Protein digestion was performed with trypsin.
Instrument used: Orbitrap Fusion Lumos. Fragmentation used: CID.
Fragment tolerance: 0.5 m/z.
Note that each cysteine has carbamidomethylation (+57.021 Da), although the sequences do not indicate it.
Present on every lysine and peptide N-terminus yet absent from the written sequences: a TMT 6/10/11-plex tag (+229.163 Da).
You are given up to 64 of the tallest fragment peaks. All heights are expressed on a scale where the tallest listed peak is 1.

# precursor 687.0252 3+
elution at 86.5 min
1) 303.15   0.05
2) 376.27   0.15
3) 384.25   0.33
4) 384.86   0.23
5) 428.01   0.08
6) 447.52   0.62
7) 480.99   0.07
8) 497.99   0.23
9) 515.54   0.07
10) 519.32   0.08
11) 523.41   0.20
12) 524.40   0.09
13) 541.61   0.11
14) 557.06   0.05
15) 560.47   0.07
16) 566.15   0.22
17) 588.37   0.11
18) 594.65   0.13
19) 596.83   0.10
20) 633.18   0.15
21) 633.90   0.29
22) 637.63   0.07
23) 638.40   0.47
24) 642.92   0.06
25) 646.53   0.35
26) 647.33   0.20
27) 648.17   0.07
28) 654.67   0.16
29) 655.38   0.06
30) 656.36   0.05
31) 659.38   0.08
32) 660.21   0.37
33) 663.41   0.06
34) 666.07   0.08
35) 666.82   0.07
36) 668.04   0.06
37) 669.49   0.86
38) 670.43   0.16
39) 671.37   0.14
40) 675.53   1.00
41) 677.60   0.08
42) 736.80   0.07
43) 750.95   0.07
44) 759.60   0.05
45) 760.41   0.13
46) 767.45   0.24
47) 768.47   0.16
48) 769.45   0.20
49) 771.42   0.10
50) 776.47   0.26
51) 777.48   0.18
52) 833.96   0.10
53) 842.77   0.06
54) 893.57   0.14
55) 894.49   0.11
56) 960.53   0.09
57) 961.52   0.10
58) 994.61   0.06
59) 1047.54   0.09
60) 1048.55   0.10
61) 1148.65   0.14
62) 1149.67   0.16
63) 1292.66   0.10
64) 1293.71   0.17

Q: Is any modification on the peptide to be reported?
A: Yes. Modification entry: oxidation on M13.

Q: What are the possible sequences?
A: VQMTSPSSTGSPM(+15.99)FK
Reliability: confident, 99%

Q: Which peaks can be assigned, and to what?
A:
376.27 y1
384.25 y4^2
428.01 y5^2
480.99 b7^2
497.99 y7-H2O^2
515.54 b8-H2O^2
523.41 y2
560.47 a3
588.37 b3
646.53 b11^2
670.43 y3
767.45 y4
776.47 b5
893.57 y6-H2O
960.53 b7
994.61 y7-H2O
1047.54 b8
1148.65 b9
1292.66 b11

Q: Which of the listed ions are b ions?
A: b3, b5, b7, b8, b9 and b11.

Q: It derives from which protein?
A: Nuclear pore complex protein Nup153 (NUP153, P49790), residues 512 to 526.

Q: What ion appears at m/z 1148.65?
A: The ion b9 gives the peak at m/z 1148.65; it corresponds to the first 9 residues (VQMTSPSST), charge 1+.

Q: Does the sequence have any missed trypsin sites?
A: There are none.